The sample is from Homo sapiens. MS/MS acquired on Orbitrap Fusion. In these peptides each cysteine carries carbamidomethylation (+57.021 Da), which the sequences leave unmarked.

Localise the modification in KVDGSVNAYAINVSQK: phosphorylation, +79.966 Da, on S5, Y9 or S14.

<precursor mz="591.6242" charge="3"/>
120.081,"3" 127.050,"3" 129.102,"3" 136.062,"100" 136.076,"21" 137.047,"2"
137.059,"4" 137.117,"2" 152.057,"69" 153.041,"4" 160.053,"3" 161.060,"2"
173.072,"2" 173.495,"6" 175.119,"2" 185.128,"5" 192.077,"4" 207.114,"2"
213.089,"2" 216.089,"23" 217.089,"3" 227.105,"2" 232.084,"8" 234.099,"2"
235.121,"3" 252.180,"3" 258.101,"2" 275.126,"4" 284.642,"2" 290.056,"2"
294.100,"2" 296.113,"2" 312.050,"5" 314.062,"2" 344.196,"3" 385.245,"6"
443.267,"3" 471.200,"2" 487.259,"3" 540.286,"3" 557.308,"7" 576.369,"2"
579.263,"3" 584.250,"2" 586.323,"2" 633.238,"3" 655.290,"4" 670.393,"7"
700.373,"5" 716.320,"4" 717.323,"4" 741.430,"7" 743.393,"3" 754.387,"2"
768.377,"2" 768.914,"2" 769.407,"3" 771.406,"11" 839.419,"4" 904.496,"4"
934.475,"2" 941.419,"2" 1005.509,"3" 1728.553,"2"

Ion evidence (y5+ at 655.290, y7+ at 839.419 and b10+ at 1005.509) fits S14, not Y9. Ion evidence (b7+ at 700.373, b8+ at 771.406 and y7+ at 839.419) fits S14, not S5. The answer is S14, corresponding to KVDGSVNAYAINVS(ph)QK.

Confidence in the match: very high, 99%
Matched peaks: 129.102 -> y1-H2O+; 136.076 -> immonium Y; 344.196 -> y3-H3PO4+; 443.267 -> y4-H3PO4+; 487.259 -> b5+; 557.308 -> y5-H3PO4+; 586.323 -> b6+; 655.290 -> y5+; 670.393 -> y6-H3PO4+; 700.373 -> b7+; 741.430 -> y7-H3PO4+; 754.387 -> b8-NH3+; 768.377 -> y6+; 771.406 -> b8+; 839.419 -> y7+; 904.496 -> y8-H3PO4+; 934.475 -> b9+; 1005.509 -> b10+